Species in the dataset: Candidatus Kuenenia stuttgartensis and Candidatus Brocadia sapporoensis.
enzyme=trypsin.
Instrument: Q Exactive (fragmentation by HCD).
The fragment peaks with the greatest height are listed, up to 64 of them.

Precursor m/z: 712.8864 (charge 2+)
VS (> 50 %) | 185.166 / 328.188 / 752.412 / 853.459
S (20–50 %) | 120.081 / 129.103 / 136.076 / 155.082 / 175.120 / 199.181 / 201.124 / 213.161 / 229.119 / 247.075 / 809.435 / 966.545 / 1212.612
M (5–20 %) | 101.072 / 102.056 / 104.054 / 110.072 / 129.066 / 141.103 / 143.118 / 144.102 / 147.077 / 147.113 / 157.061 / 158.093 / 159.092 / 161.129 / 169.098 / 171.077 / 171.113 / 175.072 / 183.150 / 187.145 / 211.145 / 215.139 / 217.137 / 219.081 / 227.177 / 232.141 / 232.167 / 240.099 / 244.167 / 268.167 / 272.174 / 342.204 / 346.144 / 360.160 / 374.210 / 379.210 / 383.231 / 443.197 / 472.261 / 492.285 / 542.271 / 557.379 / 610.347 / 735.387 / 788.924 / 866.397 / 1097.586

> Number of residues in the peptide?
It has 12 residues.

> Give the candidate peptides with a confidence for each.
LVDMLTPLYFGR
Posterior probability: 99%

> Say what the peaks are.
104.054 → immonium M
120.081 → immonium F
136.076 → immonium Y
158.093 → y1-NH3
175.120 → y1
183.150 → PL-CO internal
185.166 → a2
187.145 → LT-CO internal
211.145 → PL internal
213.161 → b2
215.139 → LT internal
219.081 → DM-CO internal
232.141 → y2
247.075 → DM internal
328.188 → b3
346.144 → VDM internal
360.160 → DML internal
374.210 → PLY internal
379.210 → y3
542.271 → y4
735.387 → y6-NH3
752.412 → y6
853.459 → y7
966.545 → y8
1097.586 → y9
1212.612 → y10

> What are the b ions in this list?
b2 and b3.

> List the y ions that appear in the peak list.
y1, y2, y3, y4, y6, y7, y8, y9 and y10.

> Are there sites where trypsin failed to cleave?
Zero missed sites.